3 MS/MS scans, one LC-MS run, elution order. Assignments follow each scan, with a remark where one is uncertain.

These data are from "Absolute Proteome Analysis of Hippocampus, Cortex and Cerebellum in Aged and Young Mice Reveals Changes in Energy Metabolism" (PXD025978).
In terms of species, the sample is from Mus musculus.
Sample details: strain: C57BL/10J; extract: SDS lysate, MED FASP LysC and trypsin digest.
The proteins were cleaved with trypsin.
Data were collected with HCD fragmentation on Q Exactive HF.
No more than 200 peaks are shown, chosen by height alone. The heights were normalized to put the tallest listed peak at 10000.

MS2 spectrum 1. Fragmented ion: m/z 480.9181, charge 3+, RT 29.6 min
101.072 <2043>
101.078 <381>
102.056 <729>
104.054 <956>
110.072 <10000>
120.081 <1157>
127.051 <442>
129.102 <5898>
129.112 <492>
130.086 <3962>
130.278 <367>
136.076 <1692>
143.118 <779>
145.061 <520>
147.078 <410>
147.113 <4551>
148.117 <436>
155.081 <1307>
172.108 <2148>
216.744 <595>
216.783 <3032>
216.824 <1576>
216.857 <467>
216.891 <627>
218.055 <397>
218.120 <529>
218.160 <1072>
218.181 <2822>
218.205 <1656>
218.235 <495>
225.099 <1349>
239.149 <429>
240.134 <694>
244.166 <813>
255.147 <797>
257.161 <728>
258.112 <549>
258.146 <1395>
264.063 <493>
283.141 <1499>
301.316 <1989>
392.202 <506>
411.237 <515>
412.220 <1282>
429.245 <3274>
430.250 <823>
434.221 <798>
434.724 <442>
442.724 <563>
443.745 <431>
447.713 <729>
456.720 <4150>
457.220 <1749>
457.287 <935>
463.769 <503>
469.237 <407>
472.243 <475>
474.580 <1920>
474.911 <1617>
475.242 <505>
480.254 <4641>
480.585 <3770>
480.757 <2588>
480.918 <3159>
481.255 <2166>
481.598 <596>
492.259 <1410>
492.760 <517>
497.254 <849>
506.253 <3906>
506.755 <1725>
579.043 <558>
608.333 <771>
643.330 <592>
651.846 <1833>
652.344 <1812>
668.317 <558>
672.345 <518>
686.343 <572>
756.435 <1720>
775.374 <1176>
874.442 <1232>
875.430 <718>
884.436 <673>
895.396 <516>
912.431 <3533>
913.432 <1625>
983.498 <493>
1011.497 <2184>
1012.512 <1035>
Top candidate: HSARFSPEVPGQK picked at isotope +1
Posterior probability: 99%
Monoisotopic mass: 1438.7317 Da
Matched intensity: 64%
Bonds covered: 7 of 12
Explained peaks: 110.072 is immonium H; 129.102 is y1-H2O; 147.113 is y1; 456.720 is b8++; 130.086 is y1-NH3; 506.253 is b9++; 480.585 is precursor+++; 912.431 is b8; 429.245 is y4; 480.918 is precursor+++ isotope; 1011.497 is b9; 481.255 is precursor+++ 2nd isotope; 101.072 is immonium Q; 474.580 is precursor-H2O+++; 651.846 is y12++; 652.344 is y12++ isotope; 457.220 is b8++ isotope; 506.755 is b9++ isotope; 913.432 is b8 isotope; 474.911 is precursor-H2O+++ isotope; 283.141 is internal PGQ; 258.146 is y2-NH3; 225.099 is b2; 155.081 is internal PG; 412.220 is y4-NH3; 120.081 is immonium F; 497.254 is b9-H2O++; 430.250 is y4 isotope; 434.221 is b4-H2O; 608.333 is y11++; 447.713 is b8-H2O++; 102.056 is immonium E; 257.161 is y2-H2O; 884.436 is a8; 643.330 is y12-NH3++; 686.343 is b6; 668.317 is b6-H2O; 895.396 is b8-NH3; 411.237 is y4-H2O; 392.202 is b7++; 475.242 is precursor-H2O+++ 2nd isotope; 129.112 is immonium R; 148.117 is y1 isotope

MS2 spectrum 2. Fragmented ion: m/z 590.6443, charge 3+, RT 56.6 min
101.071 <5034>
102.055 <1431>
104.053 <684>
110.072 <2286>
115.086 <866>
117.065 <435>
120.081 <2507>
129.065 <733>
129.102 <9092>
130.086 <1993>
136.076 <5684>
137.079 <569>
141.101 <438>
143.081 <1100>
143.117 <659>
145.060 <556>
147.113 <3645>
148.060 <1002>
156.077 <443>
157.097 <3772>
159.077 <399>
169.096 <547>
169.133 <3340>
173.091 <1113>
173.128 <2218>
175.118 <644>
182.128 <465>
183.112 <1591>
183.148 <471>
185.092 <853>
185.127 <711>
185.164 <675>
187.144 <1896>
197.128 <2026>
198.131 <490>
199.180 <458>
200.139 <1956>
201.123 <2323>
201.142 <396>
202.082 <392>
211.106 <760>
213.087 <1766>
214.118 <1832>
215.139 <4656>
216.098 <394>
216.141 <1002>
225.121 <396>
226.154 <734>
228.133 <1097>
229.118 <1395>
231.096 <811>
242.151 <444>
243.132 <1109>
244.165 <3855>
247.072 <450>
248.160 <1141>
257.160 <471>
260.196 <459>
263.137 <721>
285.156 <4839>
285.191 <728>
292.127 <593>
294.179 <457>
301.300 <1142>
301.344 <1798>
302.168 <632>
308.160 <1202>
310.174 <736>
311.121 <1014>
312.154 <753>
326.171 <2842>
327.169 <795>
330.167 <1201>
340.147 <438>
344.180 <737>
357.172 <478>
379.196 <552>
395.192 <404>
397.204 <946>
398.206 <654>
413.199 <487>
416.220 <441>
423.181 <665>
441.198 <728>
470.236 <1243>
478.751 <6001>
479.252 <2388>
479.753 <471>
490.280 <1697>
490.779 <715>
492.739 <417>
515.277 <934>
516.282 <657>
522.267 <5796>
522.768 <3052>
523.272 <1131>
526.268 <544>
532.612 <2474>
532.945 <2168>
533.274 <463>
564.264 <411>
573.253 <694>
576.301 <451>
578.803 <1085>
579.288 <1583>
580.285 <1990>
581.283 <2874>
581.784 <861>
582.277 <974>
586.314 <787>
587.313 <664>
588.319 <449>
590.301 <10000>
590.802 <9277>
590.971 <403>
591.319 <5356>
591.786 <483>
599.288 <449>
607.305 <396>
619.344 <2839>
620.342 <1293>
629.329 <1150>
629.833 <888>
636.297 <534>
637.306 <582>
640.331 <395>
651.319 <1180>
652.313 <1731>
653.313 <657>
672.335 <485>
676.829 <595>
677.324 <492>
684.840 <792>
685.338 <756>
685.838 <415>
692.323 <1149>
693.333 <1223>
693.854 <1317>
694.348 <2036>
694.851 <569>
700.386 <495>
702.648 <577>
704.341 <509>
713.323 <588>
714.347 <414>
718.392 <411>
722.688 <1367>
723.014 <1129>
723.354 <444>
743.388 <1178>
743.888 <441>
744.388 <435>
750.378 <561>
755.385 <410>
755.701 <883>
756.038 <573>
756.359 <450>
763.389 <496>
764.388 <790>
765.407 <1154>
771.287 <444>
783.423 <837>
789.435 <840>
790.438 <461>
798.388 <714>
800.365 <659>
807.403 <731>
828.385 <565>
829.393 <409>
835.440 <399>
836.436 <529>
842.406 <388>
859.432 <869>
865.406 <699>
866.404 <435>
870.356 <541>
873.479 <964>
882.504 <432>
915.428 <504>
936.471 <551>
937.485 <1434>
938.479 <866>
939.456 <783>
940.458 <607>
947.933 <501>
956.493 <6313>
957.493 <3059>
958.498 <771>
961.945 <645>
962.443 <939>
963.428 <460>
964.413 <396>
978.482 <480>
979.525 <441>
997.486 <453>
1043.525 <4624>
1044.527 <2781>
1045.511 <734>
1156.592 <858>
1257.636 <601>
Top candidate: GVQVETISPGD(-18.01)GRTFPK
Posterior probability: 55%
Other possibilities: GVQVETISPGDGRT(-18.01)FPK (prob. 30%)
Explained peaks for the leading candidate: 129.102 is a2; 956.493 is y9; 478.751 is y9++; 522.267 is y10++; 101.071 is immonium Q; 285.156 is b3; 1043.525 is y10; 244.165 is y2; 157.097 is b2; 147.113 is y1; 957.493 is y9 isotope; 522.768 is y10++ isotope; 326.171 is internal ETI-H2O; 1044.527 is y10 isotope; 120.081 is immonium F; 479.252 is y9++ isotope; 130.086 is y1-NH3; 102.055 is immonium E; 693.854 is y13++; 470.236 is y9-NH3++; 330.167 is internal VET; 743.388 is y14++; 629.329 is y12++; 523.272 is y10++ 2nd isotope; 578.803 is y11++; 629.833 is y12++ isotope; 859.432 is y8; 684.840 is y13-H2O++; 939.456 is y9-NH3; 958.498 is y9 2nd isotope; 685.338 is y13-H2O++ isotope; 312.154 is internal VET-H2O; 344.180 is internal ETI; 226.154 is y2-H2O; 302.168 is internal TIS; 940.458 is y9-NH3 isotope; 257.160 is a3; 479.753 is y9++ 2nd isotope; 743.888 is y14++ isotope; 744.388 is y14++ 2nd isotope; 685.838 is y13-H2O++ 2nd isotope; 842.406 is y8-NH3

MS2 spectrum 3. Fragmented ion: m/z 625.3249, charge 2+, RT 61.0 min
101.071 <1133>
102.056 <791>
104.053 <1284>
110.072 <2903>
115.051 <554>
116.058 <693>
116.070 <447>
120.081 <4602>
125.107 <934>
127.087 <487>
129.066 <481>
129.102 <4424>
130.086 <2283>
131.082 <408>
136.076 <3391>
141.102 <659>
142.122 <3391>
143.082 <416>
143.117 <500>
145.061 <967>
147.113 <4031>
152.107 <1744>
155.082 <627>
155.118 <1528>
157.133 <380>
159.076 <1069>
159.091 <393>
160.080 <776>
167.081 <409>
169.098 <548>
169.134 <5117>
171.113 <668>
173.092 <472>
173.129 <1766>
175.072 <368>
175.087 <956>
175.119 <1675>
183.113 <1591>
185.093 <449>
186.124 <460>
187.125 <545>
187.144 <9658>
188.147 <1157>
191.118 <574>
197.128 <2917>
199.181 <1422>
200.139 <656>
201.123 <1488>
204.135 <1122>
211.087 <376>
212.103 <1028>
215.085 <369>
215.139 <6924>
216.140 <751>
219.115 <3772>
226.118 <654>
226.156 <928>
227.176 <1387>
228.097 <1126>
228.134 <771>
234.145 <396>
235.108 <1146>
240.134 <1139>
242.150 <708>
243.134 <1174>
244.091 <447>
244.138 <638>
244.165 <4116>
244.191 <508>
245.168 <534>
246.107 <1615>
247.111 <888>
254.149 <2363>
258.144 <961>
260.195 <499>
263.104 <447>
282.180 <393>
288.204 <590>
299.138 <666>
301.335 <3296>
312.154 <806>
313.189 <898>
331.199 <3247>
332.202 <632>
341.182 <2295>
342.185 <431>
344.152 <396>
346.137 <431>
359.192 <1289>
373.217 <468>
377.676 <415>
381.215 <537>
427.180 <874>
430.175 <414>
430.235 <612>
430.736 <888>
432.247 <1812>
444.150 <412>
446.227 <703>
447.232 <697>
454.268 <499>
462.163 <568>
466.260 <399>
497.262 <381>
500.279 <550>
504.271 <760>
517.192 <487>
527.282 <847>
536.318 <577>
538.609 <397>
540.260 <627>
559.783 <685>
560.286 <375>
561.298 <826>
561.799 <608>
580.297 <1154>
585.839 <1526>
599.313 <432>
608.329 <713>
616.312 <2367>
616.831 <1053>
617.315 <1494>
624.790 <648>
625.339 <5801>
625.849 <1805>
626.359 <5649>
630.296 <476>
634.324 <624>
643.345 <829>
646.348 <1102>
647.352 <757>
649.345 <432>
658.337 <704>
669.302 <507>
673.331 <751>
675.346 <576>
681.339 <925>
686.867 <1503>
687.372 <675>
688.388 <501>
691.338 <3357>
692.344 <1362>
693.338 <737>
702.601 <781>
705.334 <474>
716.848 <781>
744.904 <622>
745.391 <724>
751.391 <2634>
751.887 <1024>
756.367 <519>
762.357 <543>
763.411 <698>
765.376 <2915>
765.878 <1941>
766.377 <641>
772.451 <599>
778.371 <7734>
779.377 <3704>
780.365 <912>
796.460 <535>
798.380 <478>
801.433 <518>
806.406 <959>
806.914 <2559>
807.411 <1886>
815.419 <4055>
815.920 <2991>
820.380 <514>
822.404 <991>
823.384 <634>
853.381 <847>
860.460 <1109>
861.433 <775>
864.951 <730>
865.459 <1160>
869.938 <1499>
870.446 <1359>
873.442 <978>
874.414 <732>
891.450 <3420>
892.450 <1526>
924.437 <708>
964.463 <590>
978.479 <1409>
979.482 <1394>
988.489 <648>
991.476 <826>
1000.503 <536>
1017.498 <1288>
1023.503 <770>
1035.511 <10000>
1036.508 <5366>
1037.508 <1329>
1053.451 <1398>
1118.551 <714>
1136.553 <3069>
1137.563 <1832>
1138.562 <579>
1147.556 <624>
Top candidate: LTGSLSGW(+15.99)TSPK
Posterior probability: 75%
Explained peaks: 1035.511 is y10; 187.144 is a2; 778.371 is y7; 215.139 is b2; 1036.508 is y10 isotope; 129.102 is y1-H2O; 244.165 is y2; 147.113 is y1; 779.377 is y7 isotope; 891.450 is y8; 691.338 is y6; 331.199 is y3; 1136.553 is y11; 197.128 is b2-H2O; 616.312 is precursor-H2O++; 254.149 is b3-H2O; 341.182 is b4-H2O; 130.086 is y1-NH3; 1137.563 is y11 isotope; 432.247 is y4; 173.129 is internal SL-CO; 246.107 is internal TGS; 183.113 is internal SL-H2O; 892.450 is y8 isotope; 201.123 is internal SL; 978.479 is y9; 979.482 is y9 isotope; 692.344 is y6 isotope; 1037.508 is y10 2nd isotope; 359.192 is b4; 1017.498 is y10-H2O; 188.147 is a2 isotope; 240.134 is internal GSL-H2O; 228.097 is internal TGS-H2O; 159.076 is internal TG; 873.442 is y8-H2O; 145.061 is internal GS; 258.144 is internal GSL; 226.156 is y2-H2O; 313.189 is y3-H2O; 216.140 is b2 isotope; 673.331 is y6-H2O; 874.414 is y8-NH3; 1118.551 is y11-H2O; 446.227 is y8++; 559.783 is y11-H2O++; 332.202 is y3 isotope; 634.324 is y5; 1138.562 is y11 2nd isotope; 245.168 is y2 isotope; 454.268 is b5-H2O; 185.093 is internal SP; 342.185 is b4-H2O isotope; 167.081 is internal SP-H2O; 131.082 is internal TG-CO; 159.091 is immonium W; 560.286 is y11-H2O++ isotope